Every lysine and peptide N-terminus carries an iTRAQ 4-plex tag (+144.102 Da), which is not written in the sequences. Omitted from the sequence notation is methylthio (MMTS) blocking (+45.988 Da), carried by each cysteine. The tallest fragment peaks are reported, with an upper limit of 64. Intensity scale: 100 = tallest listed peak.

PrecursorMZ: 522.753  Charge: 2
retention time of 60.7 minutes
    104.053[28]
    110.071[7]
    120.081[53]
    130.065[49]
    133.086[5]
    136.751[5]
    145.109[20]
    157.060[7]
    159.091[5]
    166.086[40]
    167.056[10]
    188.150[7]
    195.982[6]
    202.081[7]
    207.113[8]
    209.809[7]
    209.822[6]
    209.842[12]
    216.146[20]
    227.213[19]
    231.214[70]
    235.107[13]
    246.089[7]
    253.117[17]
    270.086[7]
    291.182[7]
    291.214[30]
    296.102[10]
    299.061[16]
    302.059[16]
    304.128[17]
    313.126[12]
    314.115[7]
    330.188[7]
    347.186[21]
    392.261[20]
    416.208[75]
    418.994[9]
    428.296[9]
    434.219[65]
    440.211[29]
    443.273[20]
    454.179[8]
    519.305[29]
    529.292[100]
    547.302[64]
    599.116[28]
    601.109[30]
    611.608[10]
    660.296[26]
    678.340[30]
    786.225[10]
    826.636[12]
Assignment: AMSIMNSF
Match confidence: 99%
Modifications: only the fixed ones
Calculated monoisotopic mass: 1043.4902 Da
Explained intensity: 52%
Bonds covered: 7 of 7
Precursor neutral mass: 1043.491 Da
Cleavage: one end was not made by the enzyme
Annotation: 529.292 (b4-18); 416.208 (b3-18); 434.219 (b3); 547.302 (b4); 120.081 (imm F); 166.086 (y1); 678.340 (b5); 519.305 (a4); 104.053 (imm M); 347.186 (b2); 145.109 (intact tag); 216.146 (b1); 253.117 (y2); 235.107 (y2-18); 188.150 (a1); 202.081 (int. NS); 246.089 (int. MN)

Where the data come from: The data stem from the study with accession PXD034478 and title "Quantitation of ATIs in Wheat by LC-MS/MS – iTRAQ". The study covers Triticum aestivum and Triticum turgidum subsp. durum. Flour extracted with 50% 1-propanol/Tris/DTT (total extractable protein), acetone precipitation, trypsin digestion, iTRAQ 4-plex labelling, high-pH RP fractionation into 12 fractions, nanoLC on PepMap C18 with Q Exactive HF DDA. Proteolytic enzyme: trypsin. The instrument was Q Exactive HF.